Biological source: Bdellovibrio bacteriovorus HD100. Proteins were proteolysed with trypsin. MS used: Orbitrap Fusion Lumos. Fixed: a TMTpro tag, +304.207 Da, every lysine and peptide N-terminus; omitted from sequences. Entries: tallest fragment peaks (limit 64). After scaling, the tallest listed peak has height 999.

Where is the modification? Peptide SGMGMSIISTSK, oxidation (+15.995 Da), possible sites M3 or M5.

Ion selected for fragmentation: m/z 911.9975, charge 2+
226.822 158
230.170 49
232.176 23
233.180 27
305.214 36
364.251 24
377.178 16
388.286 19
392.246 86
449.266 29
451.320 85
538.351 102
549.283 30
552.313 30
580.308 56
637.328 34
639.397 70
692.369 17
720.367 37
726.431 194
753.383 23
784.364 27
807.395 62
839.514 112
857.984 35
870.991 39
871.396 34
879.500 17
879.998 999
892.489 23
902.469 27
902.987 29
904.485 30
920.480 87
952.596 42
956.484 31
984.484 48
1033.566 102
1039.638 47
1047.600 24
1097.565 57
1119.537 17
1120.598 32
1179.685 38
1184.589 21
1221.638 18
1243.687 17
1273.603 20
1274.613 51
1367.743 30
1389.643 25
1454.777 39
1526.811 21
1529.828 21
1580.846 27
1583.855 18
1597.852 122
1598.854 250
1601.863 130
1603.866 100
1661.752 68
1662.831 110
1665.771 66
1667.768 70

A fit to b3 at 580.308, b4 at 637.328 and y9 at 1243.687 is obtained with M5 and not with M3. Modified at M5: SGMGM[Oxidation]SIISTSK.

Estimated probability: 99%
Fragment assignments:
cleaved tag	305.214
a1	364.251
b1	392.246
b2	449.266
y1	451.320
y2	538.351
a3	552.313
b3	580.308
b4	637.328
y3	639.397
b5-CH4SO	720.367
y4	726.431
b5	784.364
b6-CH4SO	807.395
y5	839.514
b6	871.396
precursor-CH4SO++	879.998
precursor-H2O++	902.987
b7-CH4SO	920.480
y6	952.596
a7	956.484
b7	984.484
b8-CH4SO	1033.566
y7	1039.638
b8	1097.565
b9-CH4SO	1120.598
y9-CH4SO	1179.685
b9	1184.589
b10-CH4SO	1221.638
y9	1243.687
y11-CH4SO	1367.743